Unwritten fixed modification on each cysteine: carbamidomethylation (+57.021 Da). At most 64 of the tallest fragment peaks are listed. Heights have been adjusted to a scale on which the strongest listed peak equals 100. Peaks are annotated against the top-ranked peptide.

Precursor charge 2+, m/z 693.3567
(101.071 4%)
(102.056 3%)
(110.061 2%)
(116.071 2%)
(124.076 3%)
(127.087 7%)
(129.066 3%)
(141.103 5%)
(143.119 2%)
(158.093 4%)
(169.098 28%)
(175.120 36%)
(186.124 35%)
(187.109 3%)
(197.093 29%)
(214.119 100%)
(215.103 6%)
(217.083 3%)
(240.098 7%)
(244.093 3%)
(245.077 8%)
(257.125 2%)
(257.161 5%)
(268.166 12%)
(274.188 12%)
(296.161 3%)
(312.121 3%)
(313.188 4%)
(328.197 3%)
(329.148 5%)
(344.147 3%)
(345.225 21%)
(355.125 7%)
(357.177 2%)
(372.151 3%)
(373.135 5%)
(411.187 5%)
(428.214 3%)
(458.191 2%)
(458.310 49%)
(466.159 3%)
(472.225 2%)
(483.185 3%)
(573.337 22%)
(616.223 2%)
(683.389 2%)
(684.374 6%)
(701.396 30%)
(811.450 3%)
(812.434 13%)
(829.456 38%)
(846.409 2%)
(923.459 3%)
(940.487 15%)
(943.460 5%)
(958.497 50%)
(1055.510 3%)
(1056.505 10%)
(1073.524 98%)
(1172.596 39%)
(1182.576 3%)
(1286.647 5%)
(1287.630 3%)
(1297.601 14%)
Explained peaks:
175.120 y1+ +R
274.188 y2+ +V
345.225 y3+ +A
458.310 y4+ +L
573.337 y5+ +D
701.396 y6+ +Q
829.456 y7+ +Q
958.497 y8+ +E
1073.524 y9+ +D
1172.596 y10+ +V
1286.647 y11+ +N
214.119 b2+ +VN
313.188 b3+ +V
428.214 b4+ +D
158.093 y1-NH3+
257.161 y2-NH3+
328.197 y3-NH3+
683.389 y6-H2O+
684.374 y6-NH3+
811.450 y7-H2O+
812.434 y7-NH3+
940.487 y8-H2O+
1055.510 y9-H2O+
1056.505 y9-NH3+
197.093 b2-NH3+
296.161 b3-NH3+
411.187 b4-NH3+
186.124 a2+
187.109 VD-CO internal
215.103 VD internal
217.083 DE-CO internal
244.093 QD internal
245.077 DE internal
257.125 QQ internal
329.148 NVD internal
344.147 VDE internal
355.125 DEQ-H2O internal
357.177 QDL internal
372.151 QQD internal
373.135 DEQ internal
458.191 NVDE internal
101.071 Q immonium
102.056 E immonium
Likeliest peptide: VNVDEQQDLAVR
Estimated confidence: 0.99
Molecular formula: C57H96N18O22
Monoisotopic mass: 1384.6947 Da
Mass error: +3.0 ppm
Backbone bonds with an ion: 11 of 11
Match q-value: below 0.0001
Observed mass: 1384.699 Da
Order taken from the database: none

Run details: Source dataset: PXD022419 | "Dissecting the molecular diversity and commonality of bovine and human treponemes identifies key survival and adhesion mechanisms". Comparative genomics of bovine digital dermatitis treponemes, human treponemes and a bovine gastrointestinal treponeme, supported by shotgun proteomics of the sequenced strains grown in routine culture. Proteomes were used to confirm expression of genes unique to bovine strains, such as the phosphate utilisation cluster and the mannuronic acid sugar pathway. Sample conditions: material: cell pellet. The sample was digested using trypsin. The mass spectrometer used for acquisition was Q Exactive.